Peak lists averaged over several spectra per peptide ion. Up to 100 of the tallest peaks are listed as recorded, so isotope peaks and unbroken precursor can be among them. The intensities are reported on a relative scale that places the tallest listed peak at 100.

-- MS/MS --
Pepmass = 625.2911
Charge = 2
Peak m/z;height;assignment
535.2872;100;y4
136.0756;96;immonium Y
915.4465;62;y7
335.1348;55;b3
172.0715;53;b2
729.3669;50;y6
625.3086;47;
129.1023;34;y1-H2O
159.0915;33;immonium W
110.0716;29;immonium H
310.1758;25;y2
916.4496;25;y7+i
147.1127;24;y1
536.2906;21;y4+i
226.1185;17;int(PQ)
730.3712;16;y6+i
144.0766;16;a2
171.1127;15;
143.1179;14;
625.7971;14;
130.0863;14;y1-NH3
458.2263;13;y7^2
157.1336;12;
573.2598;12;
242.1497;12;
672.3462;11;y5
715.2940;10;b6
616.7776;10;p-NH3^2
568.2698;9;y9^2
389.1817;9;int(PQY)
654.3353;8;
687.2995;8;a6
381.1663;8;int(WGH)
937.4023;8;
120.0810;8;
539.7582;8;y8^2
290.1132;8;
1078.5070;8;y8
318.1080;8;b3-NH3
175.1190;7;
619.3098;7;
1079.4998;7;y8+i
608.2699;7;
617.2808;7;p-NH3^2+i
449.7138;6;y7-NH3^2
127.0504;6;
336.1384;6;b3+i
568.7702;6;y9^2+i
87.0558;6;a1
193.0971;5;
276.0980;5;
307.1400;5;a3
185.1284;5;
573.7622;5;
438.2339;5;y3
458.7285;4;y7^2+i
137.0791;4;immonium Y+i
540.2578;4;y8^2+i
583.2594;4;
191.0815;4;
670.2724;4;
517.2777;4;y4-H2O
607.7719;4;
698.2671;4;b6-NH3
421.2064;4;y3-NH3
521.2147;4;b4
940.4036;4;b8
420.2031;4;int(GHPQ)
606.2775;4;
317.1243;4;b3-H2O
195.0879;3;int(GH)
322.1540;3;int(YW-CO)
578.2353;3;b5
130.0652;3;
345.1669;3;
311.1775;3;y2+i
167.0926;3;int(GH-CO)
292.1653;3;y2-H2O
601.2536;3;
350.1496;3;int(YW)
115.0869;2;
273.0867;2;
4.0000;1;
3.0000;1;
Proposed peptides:
1. NGYWGHPQYK (99%)
Mods: none
Chemical formula: C59H76N16O15
Bonds covered: 9 of 9
Taxon: Escherichia coli

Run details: organism=Escherichia coli. Peptide fragmentation: HCD.